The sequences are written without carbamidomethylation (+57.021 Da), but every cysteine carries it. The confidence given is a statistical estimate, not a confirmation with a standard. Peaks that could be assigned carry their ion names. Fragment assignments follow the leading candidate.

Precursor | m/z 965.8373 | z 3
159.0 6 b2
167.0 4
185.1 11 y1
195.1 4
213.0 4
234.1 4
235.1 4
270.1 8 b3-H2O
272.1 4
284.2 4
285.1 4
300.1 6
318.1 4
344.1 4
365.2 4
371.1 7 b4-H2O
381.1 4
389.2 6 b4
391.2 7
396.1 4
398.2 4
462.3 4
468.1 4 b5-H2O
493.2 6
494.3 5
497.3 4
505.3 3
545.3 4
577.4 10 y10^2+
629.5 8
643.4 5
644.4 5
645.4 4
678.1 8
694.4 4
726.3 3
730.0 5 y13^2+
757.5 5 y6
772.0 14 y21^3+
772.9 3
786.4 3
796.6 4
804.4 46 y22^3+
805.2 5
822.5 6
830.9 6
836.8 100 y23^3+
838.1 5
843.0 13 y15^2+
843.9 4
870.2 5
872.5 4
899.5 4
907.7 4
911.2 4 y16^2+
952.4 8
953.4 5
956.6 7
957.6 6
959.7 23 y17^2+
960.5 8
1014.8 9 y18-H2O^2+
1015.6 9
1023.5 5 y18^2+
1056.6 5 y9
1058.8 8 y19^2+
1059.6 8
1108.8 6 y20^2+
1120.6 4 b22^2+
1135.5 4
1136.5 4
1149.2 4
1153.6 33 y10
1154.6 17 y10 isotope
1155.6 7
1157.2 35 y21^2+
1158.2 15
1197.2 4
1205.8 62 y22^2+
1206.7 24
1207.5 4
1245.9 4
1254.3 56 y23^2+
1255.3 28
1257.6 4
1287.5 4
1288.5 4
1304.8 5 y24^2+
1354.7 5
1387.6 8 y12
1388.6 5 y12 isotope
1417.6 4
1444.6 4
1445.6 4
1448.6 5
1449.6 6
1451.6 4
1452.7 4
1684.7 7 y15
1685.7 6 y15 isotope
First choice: ASETPPPVAQPK[Label:13C(6)15N(2)]PEAPHPGLETTLQER[Label:13C(6)15N(4)]
Certainty: high
Modifications: a heavy SILAC label on K12 and a heavy SILAC label on R27
Calculated mass: 2894.4893 Da
Bonds covered: 18 of 26
Protein match: Coiled-coil and C2 domain-containing protein 1A (CC2D1A, Q6P1N0)
Species: Homo sapiens
Order taken from the database: A1-S2, P13-E14, P16-H17, G19-E21, T23-E26

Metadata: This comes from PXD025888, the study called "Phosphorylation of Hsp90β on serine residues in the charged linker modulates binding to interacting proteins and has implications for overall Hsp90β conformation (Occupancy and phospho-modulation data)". Sampled organism(s): Homo sapiens. The peptides were measured on Orbitrap Fusion. The fragment scans are low resolution (about ±0.5 m/z).